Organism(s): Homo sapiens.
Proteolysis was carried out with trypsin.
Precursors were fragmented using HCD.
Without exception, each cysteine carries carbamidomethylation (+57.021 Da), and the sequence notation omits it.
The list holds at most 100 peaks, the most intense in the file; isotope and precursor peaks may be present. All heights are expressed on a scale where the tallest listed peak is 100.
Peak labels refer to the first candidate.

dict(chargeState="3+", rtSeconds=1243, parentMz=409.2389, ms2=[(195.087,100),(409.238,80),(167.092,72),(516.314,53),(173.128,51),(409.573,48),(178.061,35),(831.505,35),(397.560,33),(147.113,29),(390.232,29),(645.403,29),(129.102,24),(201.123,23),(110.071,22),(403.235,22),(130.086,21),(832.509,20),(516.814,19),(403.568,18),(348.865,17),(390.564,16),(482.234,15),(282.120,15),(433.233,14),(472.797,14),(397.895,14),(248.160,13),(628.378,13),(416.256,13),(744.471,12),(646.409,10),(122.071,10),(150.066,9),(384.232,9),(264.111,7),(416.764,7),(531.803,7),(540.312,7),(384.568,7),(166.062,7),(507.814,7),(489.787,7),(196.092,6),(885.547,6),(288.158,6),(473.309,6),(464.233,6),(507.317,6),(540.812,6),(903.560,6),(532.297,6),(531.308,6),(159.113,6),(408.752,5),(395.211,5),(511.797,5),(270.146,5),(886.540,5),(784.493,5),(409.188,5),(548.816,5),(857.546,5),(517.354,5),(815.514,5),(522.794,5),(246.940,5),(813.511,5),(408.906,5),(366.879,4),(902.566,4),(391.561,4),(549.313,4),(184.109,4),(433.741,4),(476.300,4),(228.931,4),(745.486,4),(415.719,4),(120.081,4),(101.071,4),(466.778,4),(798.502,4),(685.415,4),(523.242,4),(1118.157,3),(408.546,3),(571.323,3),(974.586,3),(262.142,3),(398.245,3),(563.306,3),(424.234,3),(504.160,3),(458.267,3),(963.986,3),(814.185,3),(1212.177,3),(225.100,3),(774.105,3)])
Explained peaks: y1 +K 147.113, y2 +T 248.160, y5 +QRL 645.403, y6 +V 744.471, y7 +S 831.505, y7++ 416.256, y8++ +L 472.797, y9++ +S 516.314, y10+++ +H 390.232, b2 +GH 195.087, b3 +S 282.120, b5 +LS 482.234, b8++ +VQR 433.233, y1-H2O 129.102, y1-NH3 130.086, y5-NH3 628.378, b3-H2O 264.111, b8-H2O++ 424.234, a2 167.092, prec-H2O+++ 403.235, prec+++ 409.238, internal-SL-CO 173.128, internal-SL 201.123, internal-HS 225.100, internal-SLS-H2O 270.146, internal-SLS 288.158, internal-VQR 384.232, immonium Q 101.071, immonium H 110.071, b2 isotope 196.092, y10+++ isotope 390.564, prec-H2O+++ isotope 403.568, prec+++ isotope 409.573, y9++ isotope 516.814, y5 isotope 646.409, y7 isotope 832.509
Leading candidate: GHSLSVQRLTK
Conf.: near certain, 99%
Other contenders: none in contention
Precursor error: +0.8 ppm | Share of listed intensity explained: 69% | Backbone bonds with an ion: 9 of 10 | Organism: Homo sapiens | Precursor neutral mass: 1224.695 Da